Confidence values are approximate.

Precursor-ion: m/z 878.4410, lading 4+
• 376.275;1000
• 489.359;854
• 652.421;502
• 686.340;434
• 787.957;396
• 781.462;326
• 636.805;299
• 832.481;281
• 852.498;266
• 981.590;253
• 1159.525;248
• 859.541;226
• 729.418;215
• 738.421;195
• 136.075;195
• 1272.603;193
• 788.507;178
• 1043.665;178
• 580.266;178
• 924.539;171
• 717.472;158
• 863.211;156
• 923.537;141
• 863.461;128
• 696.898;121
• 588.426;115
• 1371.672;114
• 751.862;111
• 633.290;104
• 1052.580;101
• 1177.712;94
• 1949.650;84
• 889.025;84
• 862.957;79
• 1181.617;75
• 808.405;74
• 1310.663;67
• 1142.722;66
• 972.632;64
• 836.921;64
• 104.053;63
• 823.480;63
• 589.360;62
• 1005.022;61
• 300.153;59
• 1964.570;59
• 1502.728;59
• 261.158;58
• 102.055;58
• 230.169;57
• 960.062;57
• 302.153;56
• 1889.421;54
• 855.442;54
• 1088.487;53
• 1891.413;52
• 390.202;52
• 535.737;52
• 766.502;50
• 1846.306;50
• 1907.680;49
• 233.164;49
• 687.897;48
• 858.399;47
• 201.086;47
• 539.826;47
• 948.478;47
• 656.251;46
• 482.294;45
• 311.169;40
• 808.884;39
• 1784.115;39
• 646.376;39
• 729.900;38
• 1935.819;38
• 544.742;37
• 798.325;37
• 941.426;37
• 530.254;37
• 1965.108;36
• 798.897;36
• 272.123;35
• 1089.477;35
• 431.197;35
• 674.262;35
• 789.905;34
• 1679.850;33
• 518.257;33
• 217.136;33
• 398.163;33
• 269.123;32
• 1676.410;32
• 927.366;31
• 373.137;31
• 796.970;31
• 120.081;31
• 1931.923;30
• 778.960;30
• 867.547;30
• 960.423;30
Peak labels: 376.275 y1, 489.359 y2, 652.421 y3, 781.462 y4, 852.498 y5, 1159.525 b10, 136.075 immonium Y, 1272.603 b11, 923.537 y6, 1371.672 b12, 633.290 b5, 1052.580 y7, 1181.617 y8, 1310.663 y9, 104.053 immonium M, 1005.022 y17++, 300.153 int IGE, 1502.728 b13, 261.158 b2, 102.055 immonium E, 230.169 whole tag, 302.153 int MIG, 855.442 y14++, 1088.487 b9, 390.202 b3, 233.164 a2, 858.399 b7, 201.086 int EA, 948.478 y16++, 941.426 b8-H2O, 798.897 y13++, 272.123 int EAA, 431.197 int MIGE, 789.905 y13-H2O++, 518.257 b4, 373.137 int EQD, 120.081 immonium F
ID: LFEQDPQTEAIVMIGEIGGTAEEEAAEYIK[+229.1629], highly likely, 90%
Elemental formula: C152[13C]4H245N34[15N]O54S
Error: +0.6 ppm
Share of listed intensity explained: 47%

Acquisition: Protein cleavage by trypsin. The data were collected using HCD fragmentation.